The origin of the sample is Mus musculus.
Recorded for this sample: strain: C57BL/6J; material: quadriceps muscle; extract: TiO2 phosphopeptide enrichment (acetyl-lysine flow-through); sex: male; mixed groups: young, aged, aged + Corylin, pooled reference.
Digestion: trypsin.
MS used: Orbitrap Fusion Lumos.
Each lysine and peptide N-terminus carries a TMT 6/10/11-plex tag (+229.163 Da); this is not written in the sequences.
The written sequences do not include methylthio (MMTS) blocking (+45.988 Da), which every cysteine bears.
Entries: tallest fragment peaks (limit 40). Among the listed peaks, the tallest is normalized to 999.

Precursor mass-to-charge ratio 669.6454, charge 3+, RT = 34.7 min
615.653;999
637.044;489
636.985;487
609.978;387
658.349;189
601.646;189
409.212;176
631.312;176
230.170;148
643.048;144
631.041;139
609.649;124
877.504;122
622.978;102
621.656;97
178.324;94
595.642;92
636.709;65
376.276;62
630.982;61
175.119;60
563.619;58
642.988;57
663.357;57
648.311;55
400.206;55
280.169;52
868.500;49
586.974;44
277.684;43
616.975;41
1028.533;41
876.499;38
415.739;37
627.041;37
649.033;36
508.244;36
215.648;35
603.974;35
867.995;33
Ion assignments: y1 +R 175.119 | y3^2 +RV 215.648 | y4^2 +E 280.169 | y6^2 +EE 409.212 | b4^2 400.206 | b3-98^2 277.684 | b5-98^2 415.739 | precursor-98^3 636.985 | precursor-64^3 648.311 | tag ion 230.170
Peptide: RVS[+79.9663]FEM[+15.9949]DEEERVR (99%)
Modifications: phosphorylation on S3 and oxidation on M6 | Formula: C77[13C]4H133N23[15N]O31PS | Calculated monoisotopic mass: 2005.9131 Da | Mass error: +0.6 ppm | Share of listed intensity explained: 22% | Cleavages seen: 5 of 12 | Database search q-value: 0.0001 | Protein's organism: Mus musculus | Neutral mass: 2005.914 Da | Order not shown by the fragments: R1-F4, E5-D7, R11-V12